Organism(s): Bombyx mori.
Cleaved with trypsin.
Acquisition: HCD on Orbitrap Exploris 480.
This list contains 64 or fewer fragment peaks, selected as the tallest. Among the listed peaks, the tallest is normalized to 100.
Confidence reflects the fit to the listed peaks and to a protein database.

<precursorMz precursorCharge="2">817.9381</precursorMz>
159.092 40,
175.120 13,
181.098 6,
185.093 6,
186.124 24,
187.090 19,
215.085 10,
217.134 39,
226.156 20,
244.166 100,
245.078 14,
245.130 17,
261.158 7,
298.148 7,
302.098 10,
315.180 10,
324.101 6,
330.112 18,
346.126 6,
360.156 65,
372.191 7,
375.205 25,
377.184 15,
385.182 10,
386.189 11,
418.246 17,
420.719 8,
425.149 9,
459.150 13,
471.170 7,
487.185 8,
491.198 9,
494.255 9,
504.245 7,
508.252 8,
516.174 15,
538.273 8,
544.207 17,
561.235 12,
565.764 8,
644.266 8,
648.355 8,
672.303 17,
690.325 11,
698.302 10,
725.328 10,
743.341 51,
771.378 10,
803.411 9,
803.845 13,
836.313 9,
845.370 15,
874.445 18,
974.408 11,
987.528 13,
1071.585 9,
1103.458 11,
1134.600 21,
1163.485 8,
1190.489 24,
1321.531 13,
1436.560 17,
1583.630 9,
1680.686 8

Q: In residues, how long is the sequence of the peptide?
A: Number of residues: 13.

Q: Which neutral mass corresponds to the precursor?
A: 1633.862 Da, found by subtracting 1.00728 from the m/z and multiplying the difference by 2.

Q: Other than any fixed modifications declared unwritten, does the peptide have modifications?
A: No modifications to list.

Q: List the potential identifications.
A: VSWKFIALWENNK
Chance of being right: 0.99

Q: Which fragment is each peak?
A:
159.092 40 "imm. W",
175.120 13 "none",
181.098 6 "none",
185.093 6 "none",
186.124 24 "none",
187.090 19 "none",
215.085 10 "none",
217.134 39 "none",
226.156 20 "none",
244.166 100 "none",
245.078 14 "none",
245.130 17 "none",
261.158 7 "y2",
298.148 7 "none",
302.098 10 "none",
315.180 10 "none",
324.101 6 "none",
330.112 18 "none",
346.126 6 "none",
360.156 65 "none",
372.191 7 "none",
375.205 25 "y3",
377.184 15 "none",
385.182 10 "none",
386.189 11 "none",
418.246 17 "none",
420.719 8 "none",
425.149 9 "none",
459.150 13 "none",
471.170 7 "none",
487.185 8 "none",
491.198 9 "none",
494.255 9 "none",
504.245 7 "y4",
508.252 8 "none",
516.174 15 "none",
538.273 8 "none",
544.207 17 "none",
561.235 12 "none",
565.764 8 "none",
644.266 8 "none",
648.355 8 "b5",
672.303 17 "none",
690.325 11 "y5",
698.302 10 "none",
725.328 10 "none",
743.341 51 "none",
771.378 10 "none",
803.411 9 "y6",
803.845 13 "none",
836.313 9 "none",
845.370 15 "none",
874.445 18 "y7",
974.408 11 "none",
987.528 13 "y8",
1071.585 9 "none",
1103.458 11 "none",
1134.600 21 "y9",
1163.485 8 "none",
1190.489 24 "none",
1321.531 13 "none",
1436.560 17 "none",
1583.630 9 "none",
1680.686 8 "none"

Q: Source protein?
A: 30K protein 2 (101735447, E5EVW2), residues 144 to 156; it is shared, with other genes numbering 1.

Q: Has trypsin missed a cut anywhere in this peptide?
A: 1 found, after K4.

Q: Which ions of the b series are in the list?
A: b5.